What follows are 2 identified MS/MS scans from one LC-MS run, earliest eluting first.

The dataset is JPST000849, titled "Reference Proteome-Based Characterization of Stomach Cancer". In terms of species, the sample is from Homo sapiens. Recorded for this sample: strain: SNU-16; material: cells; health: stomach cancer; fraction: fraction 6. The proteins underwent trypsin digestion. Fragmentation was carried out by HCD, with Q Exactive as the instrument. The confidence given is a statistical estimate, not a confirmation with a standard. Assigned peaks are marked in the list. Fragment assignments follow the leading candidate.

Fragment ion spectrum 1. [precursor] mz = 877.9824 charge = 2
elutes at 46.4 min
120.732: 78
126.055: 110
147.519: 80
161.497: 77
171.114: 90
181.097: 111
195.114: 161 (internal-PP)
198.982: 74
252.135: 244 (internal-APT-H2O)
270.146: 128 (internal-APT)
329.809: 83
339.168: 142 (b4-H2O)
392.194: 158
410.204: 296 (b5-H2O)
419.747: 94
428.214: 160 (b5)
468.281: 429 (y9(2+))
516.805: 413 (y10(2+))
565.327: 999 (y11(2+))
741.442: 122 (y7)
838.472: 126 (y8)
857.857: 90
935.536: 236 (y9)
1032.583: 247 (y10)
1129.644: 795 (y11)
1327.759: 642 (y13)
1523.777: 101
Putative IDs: {"SAPTAPTPPPPPPPATPR(+6.02)": "fairly high, 90%"}
Chemical formula: C74[13C]6H125N21O23
Calculated monoisotopic mass: 1753.9458 Da
Cleavages seen: 6 of 17
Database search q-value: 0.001
Neutral mass: 1753.950 Da

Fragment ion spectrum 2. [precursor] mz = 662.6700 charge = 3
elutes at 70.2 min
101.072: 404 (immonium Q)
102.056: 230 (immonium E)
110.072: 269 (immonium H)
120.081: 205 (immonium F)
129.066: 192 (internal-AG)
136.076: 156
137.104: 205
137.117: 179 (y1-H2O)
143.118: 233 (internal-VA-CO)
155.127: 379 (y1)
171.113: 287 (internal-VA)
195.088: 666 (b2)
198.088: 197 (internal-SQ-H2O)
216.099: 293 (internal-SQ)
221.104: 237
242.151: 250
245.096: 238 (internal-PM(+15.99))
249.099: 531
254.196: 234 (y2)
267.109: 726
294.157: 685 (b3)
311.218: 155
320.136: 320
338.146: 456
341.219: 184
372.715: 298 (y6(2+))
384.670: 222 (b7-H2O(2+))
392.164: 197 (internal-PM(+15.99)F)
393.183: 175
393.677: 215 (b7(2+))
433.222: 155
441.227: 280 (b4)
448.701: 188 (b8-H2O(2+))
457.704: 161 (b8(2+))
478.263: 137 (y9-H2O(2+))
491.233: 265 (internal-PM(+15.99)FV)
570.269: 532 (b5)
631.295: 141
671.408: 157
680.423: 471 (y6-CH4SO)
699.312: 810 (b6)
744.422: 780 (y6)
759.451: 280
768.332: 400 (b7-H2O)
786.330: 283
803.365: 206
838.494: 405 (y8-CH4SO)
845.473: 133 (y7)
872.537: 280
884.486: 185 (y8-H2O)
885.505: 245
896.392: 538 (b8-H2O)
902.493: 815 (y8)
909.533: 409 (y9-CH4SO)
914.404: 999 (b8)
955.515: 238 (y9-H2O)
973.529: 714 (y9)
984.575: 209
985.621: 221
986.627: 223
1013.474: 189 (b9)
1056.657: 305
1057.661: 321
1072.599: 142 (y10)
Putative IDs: {"GHVFEESQVAGTPM(+15.99)FVVK(+8.01)": "high, 99%"}
Chemical formula: C83[13C]6H136N20[15N]2O27S
Calculated monoisotopic mass: 1984.9808 Da
Cleavages seen: 13 of 17
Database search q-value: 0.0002
Neutral mass: 1984.988 Da